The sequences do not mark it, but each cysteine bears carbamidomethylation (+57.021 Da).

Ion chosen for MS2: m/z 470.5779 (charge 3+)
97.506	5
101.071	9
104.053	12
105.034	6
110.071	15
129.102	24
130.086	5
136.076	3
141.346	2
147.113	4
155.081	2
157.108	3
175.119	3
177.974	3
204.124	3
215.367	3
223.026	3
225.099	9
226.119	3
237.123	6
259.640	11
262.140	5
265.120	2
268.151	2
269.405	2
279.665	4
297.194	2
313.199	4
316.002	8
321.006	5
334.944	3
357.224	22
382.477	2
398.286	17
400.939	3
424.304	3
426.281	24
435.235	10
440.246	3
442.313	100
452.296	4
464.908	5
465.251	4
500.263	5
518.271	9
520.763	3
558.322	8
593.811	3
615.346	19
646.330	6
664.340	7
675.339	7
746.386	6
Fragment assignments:
147.11	y1
262.14	y2
558.32	y5
279.67	y5^2
615.35	y6
746.39	y7
225.10	b2
435.24	b4
664.34	b6
129.10	y1-H2O
130.09	y1-NH3
518.27	b5-H2O
259.64	b5-H2O^2
646.33	b6-H2O
464.91	parent-NH3^3
226.12	int GPA
297.19	int PAK
101.07	immonium Q
104.05	immonium M
110.07	immonium H
Peptide: HSPLTQMGPAKDK (confident)
Modifications: none
Formula: C60H100N18O19S
Calculated monoisotopic mass: 1408.7133 Da
Precursor error: -1.0 ppm
Intensity explained: 39%
Cleavages seen: 7 of 12
Protein's organism: Homo sapiens
Neutral mass: 1408.712 Da

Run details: The study's record names Homo sapiens and Mus musculus. The peptides come from proteins digested with trypsin. The instrument in this experiment was Q Exactive.